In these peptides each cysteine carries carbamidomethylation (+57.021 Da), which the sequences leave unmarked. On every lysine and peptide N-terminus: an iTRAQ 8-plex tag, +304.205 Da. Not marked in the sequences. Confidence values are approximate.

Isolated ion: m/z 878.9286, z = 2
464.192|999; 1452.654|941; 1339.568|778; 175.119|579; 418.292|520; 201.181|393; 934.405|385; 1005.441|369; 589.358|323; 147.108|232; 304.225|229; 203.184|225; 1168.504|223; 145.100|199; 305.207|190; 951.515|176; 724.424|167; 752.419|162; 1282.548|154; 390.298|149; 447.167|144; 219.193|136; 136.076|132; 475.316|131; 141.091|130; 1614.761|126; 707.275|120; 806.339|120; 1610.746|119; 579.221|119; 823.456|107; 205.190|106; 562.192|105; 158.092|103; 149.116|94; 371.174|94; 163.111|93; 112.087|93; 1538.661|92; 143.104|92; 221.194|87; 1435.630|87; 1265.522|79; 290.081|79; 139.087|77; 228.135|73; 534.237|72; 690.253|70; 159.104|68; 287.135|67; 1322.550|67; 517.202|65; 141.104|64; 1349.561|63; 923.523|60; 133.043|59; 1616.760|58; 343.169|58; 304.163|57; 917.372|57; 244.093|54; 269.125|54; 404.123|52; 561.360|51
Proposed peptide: LGNYAGAVQDCER (0.99)
Modified residues: only the fixed ones; Molecular formula: C66[13C]7H117N22[15N]O25S; Monoisotopic mass: 1755.8517 Da; Precursor mass error: -5.1 ppm; Share of listed intensity explained: 62%; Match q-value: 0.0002
Labelled peaks:
175.119	y1
304.163	y2
464.192	y3
579.221	y4
707.275	y5
806.339	y6
934.405	y8
1005.441	y9
1168.504	y10
1282.548	y11
1339.568	y12
418.292	b1
475.316	b2
589.358	b3
752.419	b4
823.456	b5
951.515	b7
158.092	y1-NH3
287.135	y2-NH3
447.167	y3-NH3
562.192	y4-NH3
690.253	y5-NH3
917.372	y8-NH3
1265.522	y11-NH3
1322.550	y12-NH3
390.298	a1
561.360	a3
724.424	a4
923.523	a7
228.135	VQ internal
244.093	QD internal
290.081	CE internal
404.123	QDC internal
112.087	imm R-NH3
133.043	imm C(cam)
136.076	imm Y

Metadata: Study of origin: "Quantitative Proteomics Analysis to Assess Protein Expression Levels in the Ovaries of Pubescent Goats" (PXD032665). Species sampled: Capra hircus. Experimental condition: strain: Anhui white goat; material: ovary; itraq mix: prepubertal and pubertal ovaries. The proteins had been digested by trypsin. Source instrument: Q Exactive HF.